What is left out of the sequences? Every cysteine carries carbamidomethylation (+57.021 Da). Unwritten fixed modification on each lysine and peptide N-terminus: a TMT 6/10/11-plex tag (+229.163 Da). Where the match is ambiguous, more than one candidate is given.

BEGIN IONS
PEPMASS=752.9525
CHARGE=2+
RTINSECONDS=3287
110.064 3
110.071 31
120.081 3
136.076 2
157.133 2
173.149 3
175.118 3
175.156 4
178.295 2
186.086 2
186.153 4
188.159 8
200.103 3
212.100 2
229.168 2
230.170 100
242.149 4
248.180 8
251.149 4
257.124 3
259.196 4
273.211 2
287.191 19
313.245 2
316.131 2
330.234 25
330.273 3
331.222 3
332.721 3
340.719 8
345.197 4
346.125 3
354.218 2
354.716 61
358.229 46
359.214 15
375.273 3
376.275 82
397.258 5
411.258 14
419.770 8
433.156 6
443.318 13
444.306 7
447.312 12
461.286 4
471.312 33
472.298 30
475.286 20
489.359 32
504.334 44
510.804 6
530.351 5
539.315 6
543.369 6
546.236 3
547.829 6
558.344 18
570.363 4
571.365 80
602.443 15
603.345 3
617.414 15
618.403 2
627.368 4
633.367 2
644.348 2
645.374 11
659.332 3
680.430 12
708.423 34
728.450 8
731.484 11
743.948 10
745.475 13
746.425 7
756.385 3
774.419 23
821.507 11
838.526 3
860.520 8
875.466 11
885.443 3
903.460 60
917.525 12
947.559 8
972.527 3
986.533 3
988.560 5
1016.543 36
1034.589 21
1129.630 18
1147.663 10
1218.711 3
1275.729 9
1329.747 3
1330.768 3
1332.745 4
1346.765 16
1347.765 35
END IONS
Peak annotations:
230.170,intact tag
259.196,a1
287.191,b1
330.234,a2
346.125,SEE internal
358.229,b2
376.275,y1
433.156,SSEE internal
443.318,a3
471.312,b3
489.359,y2
530.351,a4
558.344,b4
602.443,y3
627.368,b5-H2O
645.374,b5
731.484,y4
743.948,parent-H2O^2+
746.425,a6
774.419,b6
860.520,y5
875.466,a7
885.443,b7-H2O
903.460,b7
947.559,y6
1016.543,b8
1034.589,y7
1129.630,b9
1218.711,y9
ID: GAISSEEIIK
P(correct): 0.99
Modifications: only the fixed ones | Formula: C61[13C]8H119N13[15N]2O21 | Error: -0.6 ppm | Intensity explained: 48% | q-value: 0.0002 | Order not fixed by the main ion series: none

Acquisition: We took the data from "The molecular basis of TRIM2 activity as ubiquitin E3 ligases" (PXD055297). Species in the dataset: Homo sapiens and Mus musculus. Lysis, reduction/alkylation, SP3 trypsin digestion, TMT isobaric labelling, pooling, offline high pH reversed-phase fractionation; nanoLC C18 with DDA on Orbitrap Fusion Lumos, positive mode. Experimental condition: method: TMT isobaric labelling, high pH reversed-phase fractionation, nanoLC-MS/MS DDA; fraction: fraction 10. Protease for the digest: trypsin. Method used for fragmentation: HCD.